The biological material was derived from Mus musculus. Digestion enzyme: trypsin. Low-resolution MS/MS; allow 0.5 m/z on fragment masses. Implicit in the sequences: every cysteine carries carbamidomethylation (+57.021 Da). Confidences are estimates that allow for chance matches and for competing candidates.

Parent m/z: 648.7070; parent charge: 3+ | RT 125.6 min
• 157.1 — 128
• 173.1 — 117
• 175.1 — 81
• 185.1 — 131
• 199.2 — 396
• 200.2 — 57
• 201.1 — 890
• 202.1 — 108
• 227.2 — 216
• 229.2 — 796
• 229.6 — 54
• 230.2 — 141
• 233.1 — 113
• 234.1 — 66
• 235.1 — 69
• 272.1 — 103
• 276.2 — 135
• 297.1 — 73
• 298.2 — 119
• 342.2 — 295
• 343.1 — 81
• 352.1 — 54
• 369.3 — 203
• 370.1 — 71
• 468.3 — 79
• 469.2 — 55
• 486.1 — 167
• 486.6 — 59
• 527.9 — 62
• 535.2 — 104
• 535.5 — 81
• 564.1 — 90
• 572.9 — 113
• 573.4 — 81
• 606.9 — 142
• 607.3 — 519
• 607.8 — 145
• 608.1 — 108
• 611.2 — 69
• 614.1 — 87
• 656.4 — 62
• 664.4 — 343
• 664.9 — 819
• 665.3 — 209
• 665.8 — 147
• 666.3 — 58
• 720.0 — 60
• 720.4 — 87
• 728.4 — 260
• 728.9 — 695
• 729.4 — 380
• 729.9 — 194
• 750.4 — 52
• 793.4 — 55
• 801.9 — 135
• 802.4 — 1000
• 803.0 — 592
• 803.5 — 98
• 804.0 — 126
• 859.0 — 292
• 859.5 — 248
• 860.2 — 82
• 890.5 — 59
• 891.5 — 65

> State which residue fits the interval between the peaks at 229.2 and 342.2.
Subtraction gives 113.0, which matches the residue mass of leucine or isoleucine (L/I) (113.1).

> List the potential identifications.
DLLFKDSAFGLLRVPPR
Match confidence: 0.99

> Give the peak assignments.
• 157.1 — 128 y1-H2O
• 173.1 — 117 unassigned
• 175.1 — 81 y1
• 185.1 — 131 y3(2+)
• 199.2 — 396 unassigned
• 200.2 — 57 unassigned
• 201.1 — 890 a2
• 202.1 — 108 unassigned
• 227.2 — 216 unassigned
• 229.2 — 796 b2
• 229.6 — 54 unassigned
• 230.2 — 141 unassigned
• 233.1 — 113 unassigned
• 234.1 — 66 unassigned
• 235.1 — 69 unassigned
• 272.1 — 103 y2
• 276.2 — 135 unassigned
• 297.1 — 73 unassigned
• 298.2 — 119 unassigned
• 342.2 — 295 b3
• 343.1 — 81 unassigned
• 352.1 — 54 unassigned
• 369.3 — 203 y3
• 370.1 — 71 y3 13C
• 468.3 — 79 y4
• 469.2 — 55 unassigned
• 486.1 — 167 y13(3+)
• 486.6 — 59 unassigned
• 527.9 — 62 y9(2+)
• 535.2 — 104 y14(3+)
• 535.5 — 81 unassigned
• 564.1 — 90 unassigned
• 572.9 — 113 y15(3+)
• 573.4 — 81 unassigned
• 606.9 — 142 unassigned
• 607.3 — 519 y11(2+)
• 607.8 — 145 unassigned
• 608.1 — 108 unassigned
• 611.2 — 69 unassigned
• 614.1 — 87 unassigned
• 656.4 — 62 unassigned
• 664.4 — 343 unassigned
• 664.9 — 819 y12(2+)
• 665.3 — 209 unassigned
• 665.8 — 147 unassigned
• 666.3 — 58 unassigned
• 720.0 — 60 unassigned
• 720.4 — 87 unassigned
• 728.4 — 260 unassigned
• 728.9 — 695 y13(2+)
• 729.4 — 380 unassigned
• 729.9 — 194 unassigned
• 750.4 — 52 unassigned
• 793.4 — 55 unassigned
• 801.9 — 135 y14(2+)
• 802.4 — 1000 unassigned
• 803.0 — 592 unassigned
• 803.5 — 98 unassigned
• 804.0 — 126 unassigned
• 859.0 — 292 y15(2+)
• 859.5 — 248 unassigned
• 860.2 — 82 unassigned
• 890.5 — 59 b8
• 891.5 — 65 unassigned

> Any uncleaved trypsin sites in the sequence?
Missed sites: 2, after K5 and R13.

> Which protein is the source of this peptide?
Serotransferrin (Tf, Q921I1), residues 311 to 327.